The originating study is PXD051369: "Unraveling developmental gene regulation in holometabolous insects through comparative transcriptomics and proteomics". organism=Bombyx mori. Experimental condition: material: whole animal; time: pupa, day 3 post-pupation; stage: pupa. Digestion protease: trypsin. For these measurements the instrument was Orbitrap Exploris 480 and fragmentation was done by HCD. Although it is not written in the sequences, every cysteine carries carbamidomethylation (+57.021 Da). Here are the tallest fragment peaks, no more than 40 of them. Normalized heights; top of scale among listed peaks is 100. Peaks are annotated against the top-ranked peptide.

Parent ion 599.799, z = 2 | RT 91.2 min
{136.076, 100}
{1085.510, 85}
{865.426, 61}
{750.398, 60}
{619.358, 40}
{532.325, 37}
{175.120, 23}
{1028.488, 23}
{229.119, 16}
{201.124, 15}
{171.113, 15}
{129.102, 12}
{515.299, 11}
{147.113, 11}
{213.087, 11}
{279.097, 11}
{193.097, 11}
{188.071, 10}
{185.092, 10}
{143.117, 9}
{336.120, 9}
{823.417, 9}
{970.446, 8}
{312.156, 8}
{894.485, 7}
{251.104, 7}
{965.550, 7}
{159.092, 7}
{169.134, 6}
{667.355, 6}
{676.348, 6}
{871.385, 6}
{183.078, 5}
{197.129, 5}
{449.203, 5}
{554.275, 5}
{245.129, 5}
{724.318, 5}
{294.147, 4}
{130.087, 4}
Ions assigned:
- 175.12: y1 +R
- 532.33: y4 +PFI
- 619.36: y5 +S
- 750.40: y6 +M
- 865.43: y7 +D
- 1028.49: y8 +Y
- 1085.51: y9 +G
- 171.11: b2 +IG
- 449.20: b4 +YD
- 515.30: y4-17
- 143.12: a2
- 185.09: internal-SP
- 245.13: internal-PF
- 251.10: internal-YD-28
- 279.10: internal-YD
- 336.12: internal-GYD
- 136.08: immonium Y
Candidate peptides: {"IGYDMSPFIR": "high, 99%"}
Intensity explained: 74% | Precursor neutral mass: 1197.583 Da | Residues the ladder does not order: P7-I9